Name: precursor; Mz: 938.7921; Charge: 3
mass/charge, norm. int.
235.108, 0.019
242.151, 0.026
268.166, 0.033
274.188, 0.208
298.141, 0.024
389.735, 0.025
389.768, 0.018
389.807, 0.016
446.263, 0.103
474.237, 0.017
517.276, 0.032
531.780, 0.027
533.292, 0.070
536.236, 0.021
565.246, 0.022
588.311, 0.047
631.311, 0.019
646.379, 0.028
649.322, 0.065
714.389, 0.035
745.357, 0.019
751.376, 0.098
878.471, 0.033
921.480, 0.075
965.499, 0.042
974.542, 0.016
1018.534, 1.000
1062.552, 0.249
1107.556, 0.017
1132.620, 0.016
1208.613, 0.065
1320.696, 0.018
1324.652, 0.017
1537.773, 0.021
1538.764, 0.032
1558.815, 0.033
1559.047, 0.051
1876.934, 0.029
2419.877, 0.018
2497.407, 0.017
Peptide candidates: {"DSIGYIITNEEMETSIPGLYAAGDVR": "90%"}
Modified residues: none
Explained intensity: 60%
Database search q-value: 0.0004
Protein match: Thioredoxin reductase (trxB, A0A0B7GWQ5)
Residues: 252-277
Precursor neutral mass: 2813.354 Da
Fragment ions: internal YA at 235.11 | internal IPG at 268.17 | y2 at 274.19 | b3-H2O at 298.14 | y5 at 517.28 | b5 at 536.24 | y6 at 588.31 | b6-H2O at 631.31 | b6 at 649.32 | y7 at 751.38 | y9 at 921.48 | y10 at 1018.53

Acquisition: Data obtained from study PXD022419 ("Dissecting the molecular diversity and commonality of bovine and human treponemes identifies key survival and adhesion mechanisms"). Conditions of this sample: organism: Treponema phagedenis; material: cell pellet. Digestion of the proteins employed trypsin. The measurements were made on Q Exactive.